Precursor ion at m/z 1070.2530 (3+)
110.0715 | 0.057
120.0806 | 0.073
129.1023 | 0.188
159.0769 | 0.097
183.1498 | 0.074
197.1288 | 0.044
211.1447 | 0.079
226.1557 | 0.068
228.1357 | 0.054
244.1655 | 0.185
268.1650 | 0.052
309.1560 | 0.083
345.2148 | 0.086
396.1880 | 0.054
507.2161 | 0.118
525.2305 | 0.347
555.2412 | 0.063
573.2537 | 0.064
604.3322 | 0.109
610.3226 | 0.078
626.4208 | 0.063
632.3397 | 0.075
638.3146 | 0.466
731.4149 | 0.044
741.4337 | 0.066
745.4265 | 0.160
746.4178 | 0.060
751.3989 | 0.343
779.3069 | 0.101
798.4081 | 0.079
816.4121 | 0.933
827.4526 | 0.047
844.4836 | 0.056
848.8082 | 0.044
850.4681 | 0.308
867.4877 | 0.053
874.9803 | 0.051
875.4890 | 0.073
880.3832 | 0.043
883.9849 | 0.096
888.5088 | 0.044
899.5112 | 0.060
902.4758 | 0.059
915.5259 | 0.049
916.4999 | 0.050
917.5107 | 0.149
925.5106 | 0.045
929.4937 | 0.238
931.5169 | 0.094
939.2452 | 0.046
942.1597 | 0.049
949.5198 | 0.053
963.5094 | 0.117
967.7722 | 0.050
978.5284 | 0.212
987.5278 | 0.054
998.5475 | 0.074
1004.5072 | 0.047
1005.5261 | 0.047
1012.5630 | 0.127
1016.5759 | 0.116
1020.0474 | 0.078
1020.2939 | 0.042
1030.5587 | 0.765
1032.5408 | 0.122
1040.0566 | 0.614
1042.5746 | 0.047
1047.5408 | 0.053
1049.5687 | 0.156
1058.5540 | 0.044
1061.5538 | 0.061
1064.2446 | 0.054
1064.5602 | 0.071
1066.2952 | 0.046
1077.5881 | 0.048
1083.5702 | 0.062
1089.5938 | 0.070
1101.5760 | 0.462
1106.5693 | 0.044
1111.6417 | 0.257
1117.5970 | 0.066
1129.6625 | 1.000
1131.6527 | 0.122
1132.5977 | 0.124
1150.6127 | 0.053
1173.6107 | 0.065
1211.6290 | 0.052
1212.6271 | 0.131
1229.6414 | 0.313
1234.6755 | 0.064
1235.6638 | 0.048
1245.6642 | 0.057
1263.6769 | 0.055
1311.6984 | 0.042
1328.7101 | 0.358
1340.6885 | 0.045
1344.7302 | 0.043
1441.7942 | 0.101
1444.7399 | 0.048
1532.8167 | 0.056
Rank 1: LGAFDKIATIVPPNSELIVQATLPDSTATPK selected as M+1
Probability correct: 70%
Lower-ranked matches: LGAFDKIATIVPPDSELIVQATLPDSTATPK - 20%
Another sequence also explains some of the peaks.
Neutral mass: 3207.737 Da (M+1 peak)
Peak labels, taking the likeliest candidate: 120.0806 -> immonium F; 129.1023 -> y(1)-18; 183.1498 -> int LP-28; 197.1288 -> int VP; 211.1447 -> int LP; 226.1557 -> y(2)-18; 228.1357 -> int VQ; 244.1655 -> y(2); 309.1560 -> int PPN; 345.2148 -> y(3); 396.1880 -> int PPNS; 525.2305 -> int PPNSE; 573.2537 -> int PDSTAT; 604.3322 -> y(6); 632.3397 -> b(6); 638.3146 -> int PPNSEL; 745.4265 -> b(7); 798.4081 -> y(8)-18; 816.4121 -> y(8); 827.4526 -> b(16)^2; 874.9803 -> b(17)-18^2; 875.4890 -> b(17)-18^2 M+1; 883.9849 -> b(17)^2; 899.5112 -> b(9)-18; 917.5107 -> b(9); 929.4937 -> y(9); 931.5169 -> b(18)-18^2; 1040.0566 -> y(20)^2; 1064.2446 -> prec-17^3; 1083.5702 -> y(11)-18; 1101.5760 -> y(11); 1111.6417 -> b(11)-18; 1129.6625 -> b(11); 1211.6290 -> y(12)-18; 1212.6271 -> y(12)-17; 1229.6414 -> y(12); 1311.6984 -> y(13)-17; 1328.7101 -> y(13); 1441.7942 -> y(14)

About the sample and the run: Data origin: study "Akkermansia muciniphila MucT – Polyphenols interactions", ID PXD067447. Source species: Akkermansia muciniphila ATCC BAA-835. Sample conditions: strain: MucT (ATCC BAA-835); material: cells; medium: basal medium; treatment: vehicle control; time: 12 h. Cleavage enzyme: trypsin. Run on Orbitrap Exploris 480, fragmented with HCD.